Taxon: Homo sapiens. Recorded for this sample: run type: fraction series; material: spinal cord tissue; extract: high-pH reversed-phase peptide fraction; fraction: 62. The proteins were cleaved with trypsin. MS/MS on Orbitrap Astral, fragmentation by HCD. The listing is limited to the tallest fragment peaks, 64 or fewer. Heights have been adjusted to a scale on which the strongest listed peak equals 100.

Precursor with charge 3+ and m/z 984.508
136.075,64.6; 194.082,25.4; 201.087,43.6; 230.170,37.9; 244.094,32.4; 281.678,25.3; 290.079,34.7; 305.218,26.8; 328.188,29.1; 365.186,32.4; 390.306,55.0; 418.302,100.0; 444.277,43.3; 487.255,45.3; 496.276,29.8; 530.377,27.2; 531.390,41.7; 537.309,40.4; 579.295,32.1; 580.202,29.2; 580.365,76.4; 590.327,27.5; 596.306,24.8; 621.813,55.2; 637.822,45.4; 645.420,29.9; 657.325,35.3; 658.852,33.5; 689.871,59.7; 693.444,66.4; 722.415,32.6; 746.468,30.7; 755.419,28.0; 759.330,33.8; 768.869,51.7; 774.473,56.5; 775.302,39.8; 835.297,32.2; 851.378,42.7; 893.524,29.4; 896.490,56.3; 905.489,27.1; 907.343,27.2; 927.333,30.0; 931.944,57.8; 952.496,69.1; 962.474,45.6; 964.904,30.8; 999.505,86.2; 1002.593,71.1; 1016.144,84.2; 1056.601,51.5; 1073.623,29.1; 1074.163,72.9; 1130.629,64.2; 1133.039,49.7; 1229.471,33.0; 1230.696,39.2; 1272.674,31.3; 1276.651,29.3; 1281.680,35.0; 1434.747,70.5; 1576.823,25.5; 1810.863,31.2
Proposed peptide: [TMTpro]-ILNEIDAGVC[Carbamidomethyl]EEM[Oxidation]TYAEIEK[TMTpro] (prob. 0.90)
PTMs: a TMTpro tag on the N-terminus, carbamidomethylation on C10, oxidation on M13 and a TMTpro tag on K20 | Molecular formula: C115[13C]14H209N25[15N]4O44S2 | Calculated monoisotopic mass: 2950.4801 Da | Intensity explained: 30% | Backbone bonds with an ion: 11 of 19 | Protein match: 6-phosphofructo-2-kinase/fructose-2,6-bisphosphatase 2 (PFKFB2, O60825) | Residues: 323-342 | Taxon: Homo sapiens | Residues the ladder does not order: I5-D6, V9-T14, A16-E17, E19-K20
Ions assigned: immonium Y = 136.075, int(DAG) = 244.094, y2-18(2+) = 281.678, cleaved tag = 305.218, a1 = 390.306, b1 = 418.302, b2 = 531.390, y2 = 580.365, b3 = 645.420, y3 = 693.444, b4 = 774.473, y5 = 893.524, b6 = 1002.593, y6 = 1056.601, b7 = 1073.623, b8 = 1130.629